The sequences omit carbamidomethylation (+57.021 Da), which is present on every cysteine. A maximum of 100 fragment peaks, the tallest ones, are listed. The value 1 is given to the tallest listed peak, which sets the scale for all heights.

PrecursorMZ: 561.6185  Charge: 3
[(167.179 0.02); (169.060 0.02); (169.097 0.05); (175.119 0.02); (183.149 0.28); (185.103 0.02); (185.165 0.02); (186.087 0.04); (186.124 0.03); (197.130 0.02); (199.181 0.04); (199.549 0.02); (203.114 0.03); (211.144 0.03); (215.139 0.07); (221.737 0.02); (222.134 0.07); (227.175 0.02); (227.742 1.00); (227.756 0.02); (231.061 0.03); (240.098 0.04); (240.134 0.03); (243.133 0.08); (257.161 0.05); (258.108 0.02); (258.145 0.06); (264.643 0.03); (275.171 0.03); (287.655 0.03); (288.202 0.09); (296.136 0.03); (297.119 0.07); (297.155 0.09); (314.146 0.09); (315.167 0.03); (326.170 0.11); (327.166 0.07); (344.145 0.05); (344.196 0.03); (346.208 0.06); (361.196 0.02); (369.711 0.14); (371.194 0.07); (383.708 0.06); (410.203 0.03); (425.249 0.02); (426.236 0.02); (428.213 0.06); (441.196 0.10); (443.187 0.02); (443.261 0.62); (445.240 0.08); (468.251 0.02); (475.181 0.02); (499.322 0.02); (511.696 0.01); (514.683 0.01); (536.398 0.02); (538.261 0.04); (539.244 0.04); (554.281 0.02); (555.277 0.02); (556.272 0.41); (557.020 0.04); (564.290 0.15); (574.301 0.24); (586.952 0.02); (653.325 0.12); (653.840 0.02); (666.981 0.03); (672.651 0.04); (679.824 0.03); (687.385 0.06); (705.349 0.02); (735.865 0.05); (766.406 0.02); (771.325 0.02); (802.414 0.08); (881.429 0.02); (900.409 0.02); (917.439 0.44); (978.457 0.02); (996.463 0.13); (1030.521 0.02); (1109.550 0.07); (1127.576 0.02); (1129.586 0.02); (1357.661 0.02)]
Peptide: LEQGQPIDDLMPAQK
Reliability: almost certain
Elemental formula: C72H119N19O25S
Calculated monoisotopic mass: 1681.8345 Da
Mass error: -0.5 ppm
Matched intensity: 64%
Bond coverage: 12 of 14
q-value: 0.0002
Measured neutral mass: 1681.834 Da
Interpreted peaks:
mz,ion
169.10,internal PA
183.15,internal PI-CO
186.09,internal QG
211.14,internal PI
215.14,a2
222.13,y4++
231.06,internal DD
240.10,internal EQ-H2O
243.13,b2
257.16,y2-H2O
258.11,internal EQ
258.15,y2-NH3
275.17,y2
287.66,y5++
297.16,internal PAQ
314.15,internal QGQ
326.17,internal PID
344.15,internal IDD
344.20,y6++
346.21,y3
371.19,b3
410.20,b4-H2O
425.25,y4-H2O
426.24,y4-NH3
428.21,b4
441.20,internal PIDD
443.19,internal EQGQ
443.26,y4
475.18,internal DDLM
538.26,b5-H2O
539.24,b5-NH3
554.28,internal PIDDL
556.27,b5
564.29,y10++
574.30,y5
653.33,b6
687.39,y6
766.41,b7
802.41,y7
881.43,b8
900.41,y8-NH3
917.44,y8
978.46,b9-H2O
996.46,b9
1030.52,y9
1109.55,b10
1127.58,y10

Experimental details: Enzyme used for proteolysis: trypsin. Fragmentation was done with HCD.